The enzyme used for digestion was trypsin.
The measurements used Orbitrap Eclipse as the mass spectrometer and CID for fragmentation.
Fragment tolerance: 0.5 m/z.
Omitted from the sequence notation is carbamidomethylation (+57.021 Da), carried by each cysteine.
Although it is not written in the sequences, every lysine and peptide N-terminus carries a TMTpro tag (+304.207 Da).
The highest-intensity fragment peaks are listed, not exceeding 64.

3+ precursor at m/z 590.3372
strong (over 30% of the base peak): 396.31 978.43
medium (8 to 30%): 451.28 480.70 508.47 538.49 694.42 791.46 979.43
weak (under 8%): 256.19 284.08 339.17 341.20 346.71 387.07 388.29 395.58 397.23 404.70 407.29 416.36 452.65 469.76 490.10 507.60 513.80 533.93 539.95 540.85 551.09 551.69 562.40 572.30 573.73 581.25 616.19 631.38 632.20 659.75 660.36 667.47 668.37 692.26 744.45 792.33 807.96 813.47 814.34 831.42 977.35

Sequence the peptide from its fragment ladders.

Neutral mass 1767.990 Da (precursor m/z 590.3372, 3+).

Series: y; read from: C-terminus; start: water plus a proton (19.018):
y1 451.28: +432.26 = K(+304.21)
y2 508.47: +57.19 = G
y3 694.42: +185.95 = W
y4 791.46: +97.04 = P
Remaining mass between the last y ion and MH+: 977.54 = an unresolved gap

b series | from N-terminus | start H+ (1.007):
b2 581.25: +580.24 = a gap (could be E + F, or E + M(+15.99), or L/I + Y, after taking off the terminal +304.21, in either order)
b3 744.45: +163.20 = Y
b4 831.42: +86.97 = S
b5 978.43: +147.01 = F

Partial sequence: (580.24 Da)YSFPWGK.

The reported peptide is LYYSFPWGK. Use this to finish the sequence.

[TMTpro]-LY weighs 580.355, for the gap of 580.24.
Its calculated mass is 1767.985 Da, and the precursor gives 1767.990.

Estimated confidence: 99%
Labelled peaks: 396.31 y4 2+, 407.29 b4-H2O 2+, 451.28 y1, 469.76 y5 2+, 480.70 b5-H2O 2+, 508.47 y2, 538.49 b6 2+, 581.25 b2, 631.38 b7 2+, 659.75 b8 2+, 694.42 y3, 744.45 b3, 791.46 y4, 792.33 y4 M+1, 813.47 b4-H2O, 814.34 b4-H2O M+1, 831.42 b4, 978.43 b5, 979.43 b5 M+1